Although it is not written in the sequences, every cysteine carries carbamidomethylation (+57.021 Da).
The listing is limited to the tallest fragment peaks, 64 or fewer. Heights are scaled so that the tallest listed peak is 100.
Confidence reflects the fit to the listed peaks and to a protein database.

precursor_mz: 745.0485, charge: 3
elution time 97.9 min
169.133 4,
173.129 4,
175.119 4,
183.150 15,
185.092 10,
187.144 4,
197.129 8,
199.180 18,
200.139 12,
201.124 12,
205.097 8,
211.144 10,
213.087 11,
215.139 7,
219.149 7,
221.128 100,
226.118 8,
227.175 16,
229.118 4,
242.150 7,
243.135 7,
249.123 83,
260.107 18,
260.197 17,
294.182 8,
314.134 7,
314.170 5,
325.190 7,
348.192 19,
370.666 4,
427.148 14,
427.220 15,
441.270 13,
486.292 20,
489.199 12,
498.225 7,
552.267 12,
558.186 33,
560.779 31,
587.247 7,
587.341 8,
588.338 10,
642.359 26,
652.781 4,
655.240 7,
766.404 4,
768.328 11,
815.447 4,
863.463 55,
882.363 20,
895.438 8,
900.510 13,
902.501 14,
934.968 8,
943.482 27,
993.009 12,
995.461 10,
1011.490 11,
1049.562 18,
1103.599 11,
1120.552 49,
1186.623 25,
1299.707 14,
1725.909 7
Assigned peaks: y2 +LK at 260.197 | y5 +AEQ at 588.338 | y8 +SNL at 902.501 | y9 +F at 1049.562 | y10 +H at 1186.623 | y11 +I at 1299.707 | y15 at 1725.909 | y15^2 at 863.463 | y16^2 +C at 943.482 | y17^2 +V at 993.009 | b2 +TF at 249.123 | b3 +V at 348.192 | y16-NH3^2 at 934.968 | a2 at 221.128 | PS internal at 185.092 | II-CO internal at 199.180 | EI-CO internal at 215.139 | II internal at 227.175 | QL internal at 242.150 | EI internal at 243.135 | VC internal at 260.107 | PSE internal at 314.134 | LAE internal at 314.170 | PSEI internal at 427.220
Candidate peptides:
1) TFVCPSEIIHFSNLAEQLK - 0.99
Modified residues: only the fixed ones | Theoretical neutral mass: 2232.1249 Da | Share of listed intensity explained: 53% | Precursor neutral mass: 2232.124 Da | Specificity: one end was not made by the enzyme

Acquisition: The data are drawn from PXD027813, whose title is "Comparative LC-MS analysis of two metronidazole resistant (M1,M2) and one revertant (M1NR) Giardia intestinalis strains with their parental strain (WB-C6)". The sample was prepared from Giardia lamblia ATCC 50803. Sample conditions: material: trophozoite cells; medium: TYI-S-33; strain: WB-C6; genotype: parental, metronidazole sensitive. Proteolysis: trypsin. Which instrument and fragmentation? Q Exactive Plus and HCD.